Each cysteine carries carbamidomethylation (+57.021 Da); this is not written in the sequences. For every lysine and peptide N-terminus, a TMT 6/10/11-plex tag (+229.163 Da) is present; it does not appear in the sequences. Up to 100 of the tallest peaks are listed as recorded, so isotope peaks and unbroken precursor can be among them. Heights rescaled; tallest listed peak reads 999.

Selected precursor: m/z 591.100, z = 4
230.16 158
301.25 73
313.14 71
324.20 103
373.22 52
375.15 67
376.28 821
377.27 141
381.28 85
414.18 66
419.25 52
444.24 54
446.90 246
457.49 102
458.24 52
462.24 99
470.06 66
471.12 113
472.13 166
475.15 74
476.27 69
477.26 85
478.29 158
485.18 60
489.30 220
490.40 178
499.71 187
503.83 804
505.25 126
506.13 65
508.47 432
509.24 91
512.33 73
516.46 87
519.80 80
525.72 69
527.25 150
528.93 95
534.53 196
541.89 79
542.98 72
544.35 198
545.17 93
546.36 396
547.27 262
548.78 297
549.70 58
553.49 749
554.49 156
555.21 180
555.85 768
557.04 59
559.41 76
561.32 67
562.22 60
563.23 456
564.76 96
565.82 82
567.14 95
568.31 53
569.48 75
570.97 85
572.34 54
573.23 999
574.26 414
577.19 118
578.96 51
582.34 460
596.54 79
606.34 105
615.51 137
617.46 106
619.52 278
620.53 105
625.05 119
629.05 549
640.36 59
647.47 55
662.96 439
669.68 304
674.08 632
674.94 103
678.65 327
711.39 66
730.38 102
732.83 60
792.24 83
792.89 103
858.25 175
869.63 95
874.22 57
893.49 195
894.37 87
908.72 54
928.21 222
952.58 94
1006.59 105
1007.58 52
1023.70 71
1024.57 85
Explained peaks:
324.20 y4^2
376.28 y1
377.27 y1 M+1
414.18 b2-NH3
489.30 y2
508.47 y8^2
544.35 b3
545.17 b3 M+1
546.36 y3
553.49 b8^2
615.51 b4
617.46 b9^2
629.05 y10^2
647.47 y4
674.08 b10^2
678.65 y11^2
858.25 b14^2
874.22 y14^2
893.49 b6
894.37 b6 M+1
928.21 b16-H2O^2
1006.59 b7
1007.58 b7 M+1
Matches:
1. SNLAYDIVQLPTGLTGIK (near certain, 99%)
Modifications: only the fixed ones
Molecular formula: C102[13C]8H183N23[15N]2O31
Cleavages seen: 11 of 17
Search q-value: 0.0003
Measured neutral mass: 2360.371 Da

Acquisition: Material from Homo sapiens was analysed. Recorded for this sample: fraction: 2. The digestion used trypsin. MS2 spectra: CID, acquired on Orbitrap Fusion Lumos. Fragment masses are of low resolution, good to about 0.5 m/z.